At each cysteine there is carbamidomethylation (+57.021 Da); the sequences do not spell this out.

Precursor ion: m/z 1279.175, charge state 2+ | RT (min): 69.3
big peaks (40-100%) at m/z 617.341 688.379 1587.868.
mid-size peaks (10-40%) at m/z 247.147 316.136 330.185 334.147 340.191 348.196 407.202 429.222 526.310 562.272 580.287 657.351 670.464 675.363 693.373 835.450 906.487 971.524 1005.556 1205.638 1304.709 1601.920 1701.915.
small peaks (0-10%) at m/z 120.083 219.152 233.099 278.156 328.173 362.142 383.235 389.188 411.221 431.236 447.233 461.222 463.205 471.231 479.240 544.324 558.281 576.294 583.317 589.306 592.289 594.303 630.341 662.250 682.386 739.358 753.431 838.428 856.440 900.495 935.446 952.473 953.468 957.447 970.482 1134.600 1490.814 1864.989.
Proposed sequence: FVTMTLYNPSVVAEVAFAPIEMK
Confidence in the match: 99%
Elemental formula: C119H185N25O33S2 | Matched intensity: 75% | Bond coverage: 18 of 22 | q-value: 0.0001 | Source protein: 2,3-bisphosphoglycerate-independent phosphoglycerate mutase (gpmI, A0AAW9K1F3) | Precursor neutral mass: 2556.335 Da | Order taken from the database: F1-V2, S10-V11, P19-I20, M22-K23
Explained peaks: 120.08 Imm-F | 219.15 a2 | 233.10 internal TM | 247.15 b2 | 278.16 y2 | 316.14 internal TMT-H2O | 330.19 b3-H2O | 334.15 internal TMT | 340.19 internal PIE | 348.20 b3 | 383.24 internal PSVV | 389.19 y3-H2O | 407.20 y3 | 447.23 internal TMTL | 471.23 internal PIEM | 479.24 b4 | 562.27 b5-H2O | 580.29 b5 | 583.32 internal PSVVAE | 617.34 y5 | 675.36 b6-H2O | 688.38 y6 | 693.37 b6 | 835.45 y7 | 838.43 b7-H2O | 856.44 b7 | 906.49 y8 | 952.47 b8-H2O | 970.48 b8 | 1005.56 y9 | 1134.60 y10 | 1205.64 y11 | 1304.71 y12 | 1490.81 y14 | 1587.87 y15 | 1701.92 y16 | 1864.99 y17

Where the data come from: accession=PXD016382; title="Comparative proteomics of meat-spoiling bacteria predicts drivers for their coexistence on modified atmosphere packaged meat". Experimental condition: material: bacterial cells; medium: meat simulation medium; time: exponential growth phase. enzyme=trypsin. MS instrument: Q Exactive HF-X | fragmentation: HCD.